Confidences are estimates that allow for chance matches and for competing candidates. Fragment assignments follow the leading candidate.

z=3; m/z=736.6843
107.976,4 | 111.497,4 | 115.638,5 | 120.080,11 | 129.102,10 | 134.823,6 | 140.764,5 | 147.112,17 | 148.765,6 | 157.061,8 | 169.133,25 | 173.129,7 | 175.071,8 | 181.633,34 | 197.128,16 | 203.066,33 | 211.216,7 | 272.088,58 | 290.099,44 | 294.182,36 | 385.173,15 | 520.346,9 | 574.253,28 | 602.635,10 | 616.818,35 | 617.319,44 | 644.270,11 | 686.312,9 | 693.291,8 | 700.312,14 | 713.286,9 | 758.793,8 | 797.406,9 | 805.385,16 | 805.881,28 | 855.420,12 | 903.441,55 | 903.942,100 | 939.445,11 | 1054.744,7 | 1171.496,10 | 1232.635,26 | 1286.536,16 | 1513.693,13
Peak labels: 147.112 = y1 +K, 294.182 = y2 +F, 520.346 = y4 +LL, 1232.635 = y11, 616.818 = y11(2+), 805.385 = y14(2+) +FDD, 903.441 = y16(2+) +PV, 203.066 = b2 +SD, 290.099 = b3 +S, 129.102 = y1-H2O, 272.088 = b3-H2O, 385.173 = b4-H2O, 175.071 = a2, 169.133 = internal PV-CO, 197.128 = internal PV, 574.253 = internal PVFDD, 120.080 = imm. F, 617.319 = y11(2+)+i, 805.881 = y14(2+)+i, 903.942 = y16(2+)+i
First choice: SDSLPVFDDPGRDGDDLLFK (prob. 90%)
Mods: none
Elemental formula: C97H146N24O35
Theoretical neutral mass: 2207.0382 Da
Precursor error: -3.2 ppm
Order not fixed by the main ion series: S1-D2, P5-V6, F7-D9, P10-D16

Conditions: The sample material stems from Arabidopsis thaliana. Recorded for this sample: genotype: DCS2 overexpression (YFP tag); treatment: immunoprecipitation bait DCS2 (YFP tag). Enzyme used for proteolysis: trypsin. Setup: Orbitrap Fusion, HCD.